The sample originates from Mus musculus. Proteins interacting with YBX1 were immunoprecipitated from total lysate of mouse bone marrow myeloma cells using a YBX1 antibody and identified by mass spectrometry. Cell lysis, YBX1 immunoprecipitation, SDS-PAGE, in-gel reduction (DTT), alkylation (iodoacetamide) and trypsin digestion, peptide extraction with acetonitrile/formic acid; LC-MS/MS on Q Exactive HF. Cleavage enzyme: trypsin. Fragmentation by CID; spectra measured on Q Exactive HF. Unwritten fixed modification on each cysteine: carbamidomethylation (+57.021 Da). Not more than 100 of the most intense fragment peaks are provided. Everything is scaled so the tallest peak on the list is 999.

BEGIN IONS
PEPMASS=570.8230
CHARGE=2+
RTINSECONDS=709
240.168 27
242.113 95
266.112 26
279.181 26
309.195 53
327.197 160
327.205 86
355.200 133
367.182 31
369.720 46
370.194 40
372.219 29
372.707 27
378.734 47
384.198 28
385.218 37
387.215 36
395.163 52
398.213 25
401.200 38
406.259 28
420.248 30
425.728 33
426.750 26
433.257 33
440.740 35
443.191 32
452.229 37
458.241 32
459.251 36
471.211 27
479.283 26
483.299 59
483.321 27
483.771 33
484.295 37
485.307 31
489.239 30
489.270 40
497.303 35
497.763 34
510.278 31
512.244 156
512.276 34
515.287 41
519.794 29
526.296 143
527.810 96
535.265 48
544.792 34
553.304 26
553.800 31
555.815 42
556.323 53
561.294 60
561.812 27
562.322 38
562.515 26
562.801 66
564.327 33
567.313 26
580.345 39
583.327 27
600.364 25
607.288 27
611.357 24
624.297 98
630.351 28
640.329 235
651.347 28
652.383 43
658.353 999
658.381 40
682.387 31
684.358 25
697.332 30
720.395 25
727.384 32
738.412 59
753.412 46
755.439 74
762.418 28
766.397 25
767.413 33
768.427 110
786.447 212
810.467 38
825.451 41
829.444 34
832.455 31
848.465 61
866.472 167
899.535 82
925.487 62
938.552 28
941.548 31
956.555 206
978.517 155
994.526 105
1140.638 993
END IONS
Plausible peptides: {"SPGLKPASQQK": "99%"}
Elemental formula: C49H85N15O16; Calculated monoisotopic mass: 1139.6299 Da; Precursor error: +1.4 ppm; Bonds covered: 8 of 10; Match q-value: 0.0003; Organism: Mus musculus; Neutral mass: 1139.631 Da; Residues whose order the peaks leave open: S1-P2, A7-S8
Fragment annotation: {"y5": 561.29, "y6": 658.35, "y7": 786.45, "y8": 899.54, "y9": 956.56, "b3": 242.11, "b4": 355.20, "b5": 483.30, "b6": 580.35, "b8": 738.41, "b9": 866.47, "b10": 994.53, "b10^2": 497.76, "y6-18": 640.33, "y7-18": 768.43, "y7-17^2": 385.22, "y9-18": 938.55, "b8-18": 720.40, "b9-18": 848.47, "a4": 327.21, "precursor-18^2": 561.81, "precursor": 1140.64, "internal PASQQ": 512.24}